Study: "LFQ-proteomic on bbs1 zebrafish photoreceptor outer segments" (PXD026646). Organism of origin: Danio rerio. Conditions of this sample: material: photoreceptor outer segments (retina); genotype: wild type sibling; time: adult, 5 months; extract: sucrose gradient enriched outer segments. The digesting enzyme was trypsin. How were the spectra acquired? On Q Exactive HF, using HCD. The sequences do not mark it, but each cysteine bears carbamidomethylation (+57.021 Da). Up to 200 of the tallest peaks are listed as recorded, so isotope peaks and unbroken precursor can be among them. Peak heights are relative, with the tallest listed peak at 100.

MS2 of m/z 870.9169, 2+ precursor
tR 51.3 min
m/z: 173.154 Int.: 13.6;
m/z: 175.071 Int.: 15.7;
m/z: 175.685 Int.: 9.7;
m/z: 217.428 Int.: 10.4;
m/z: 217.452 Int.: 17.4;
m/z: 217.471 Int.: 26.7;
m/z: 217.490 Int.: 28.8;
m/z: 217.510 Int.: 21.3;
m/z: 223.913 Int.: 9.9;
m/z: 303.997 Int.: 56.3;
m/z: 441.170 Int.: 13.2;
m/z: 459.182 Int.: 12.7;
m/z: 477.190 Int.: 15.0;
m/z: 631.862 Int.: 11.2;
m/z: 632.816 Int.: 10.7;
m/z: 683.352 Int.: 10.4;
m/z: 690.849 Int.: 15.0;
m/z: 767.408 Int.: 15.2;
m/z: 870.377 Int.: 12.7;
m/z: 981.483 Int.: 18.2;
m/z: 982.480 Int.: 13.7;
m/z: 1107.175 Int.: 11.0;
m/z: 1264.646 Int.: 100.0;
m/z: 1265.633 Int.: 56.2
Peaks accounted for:
y6: 767.41
y8 +DV: 981.48
y11 +PSV: 1264.65
y11++: 632.82
b2 +SS: 175.07
b5 +SSQ: 477.19
b5-H2O: 459.18
y8 isotope: 982.48
Top candidate: SSSSQPSVDVSYEQLK
Est. probability: 85%
Theoretical neutral mass: 1739.8214 Da
Precursor mass error: -1.2 ppm
Intensity explained: 38%
Protein: Sulfurtransferase (tstd3, E7F1E2)
Residues: 57-72
Organism: Danio rerio
Neutral mass: 1739.819 Da
Termini: one end was not made by the enzyme